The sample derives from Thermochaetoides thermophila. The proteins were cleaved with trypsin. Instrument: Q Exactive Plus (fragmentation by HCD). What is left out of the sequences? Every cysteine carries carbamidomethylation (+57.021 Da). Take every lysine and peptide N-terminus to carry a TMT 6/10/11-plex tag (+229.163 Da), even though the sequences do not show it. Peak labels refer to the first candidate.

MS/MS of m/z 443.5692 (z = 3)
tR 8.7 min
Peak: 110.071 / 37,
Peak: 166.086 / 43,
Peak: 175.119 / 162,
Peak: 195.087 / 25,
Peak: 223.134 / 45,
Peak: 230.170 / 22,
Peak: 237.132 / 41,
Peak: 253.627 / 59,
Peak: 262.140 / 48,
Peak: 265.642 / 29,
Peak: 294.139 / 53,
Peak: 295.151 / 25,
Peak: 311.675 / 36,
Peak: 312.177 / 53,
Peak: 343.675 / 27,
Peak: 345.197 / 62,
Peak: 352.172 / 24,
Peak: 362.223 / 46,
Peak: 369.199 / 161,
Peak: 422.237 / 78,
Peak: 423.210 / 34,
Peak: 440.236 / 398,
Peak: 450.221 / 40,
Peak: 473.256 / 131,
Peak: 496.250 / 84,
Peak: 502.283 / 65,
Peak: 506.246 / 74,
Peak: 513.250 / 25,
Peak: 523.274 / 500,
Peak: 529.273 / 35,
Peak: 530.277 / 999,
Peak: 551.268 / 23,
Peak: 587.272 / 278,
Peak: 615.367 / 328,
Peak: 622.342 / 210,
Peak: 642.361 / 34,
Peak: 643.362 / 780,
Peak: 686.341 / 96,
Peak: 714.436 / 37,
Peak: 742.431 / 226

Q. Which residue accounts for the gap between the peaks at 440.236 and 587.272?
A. Gap: 147.036 | Match: methionine (M) with oxidation | Residue mass: 147.035

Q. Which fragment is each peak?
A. y1 at 175.119, y2 at 312.177, y3 at 369.199, y4 at 440.236, y5 at 587.272, y5^2 at 294.139, y6 at 686.341, y6^2 at 343.675, b1 at 345.197, b2 at 473.256, b3 at 530.277, b4 at 643.362, b5 at 742.431, y2-NH3 at 295.151, y3-NH3 at 352.172, y4-NH3 at 423.210, y5-CH4SO at 523.274, y5-CH4SO^2 at 262.140, y6-CH4SO at 622.342, y6-CH4SO^2 at 311.675, b3-NH3 at 513.250, a3 at 502.283, a4 at 615.367, a5 at 714.436, precursor-CH4SO^3 at 422.237, int GH at 195.087, imm. H at 110.071, cleaved tag at 230.170

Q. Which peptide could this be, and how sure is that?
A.
* DQGLVM[Oxidation]AGHR: near certain

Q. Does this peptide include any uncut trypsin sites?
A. None present.

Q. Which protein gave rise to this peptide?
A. Translocon Sec61/SecY plug domain-containing protein (CTHT_0069570, G0SHC8, Chaetomium thermophilum), residues 396 to 405.

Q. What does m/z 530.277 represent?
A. The peak at m/z 530.277 comes from b3, that is, the first 3 residues (DQG), charge 1+.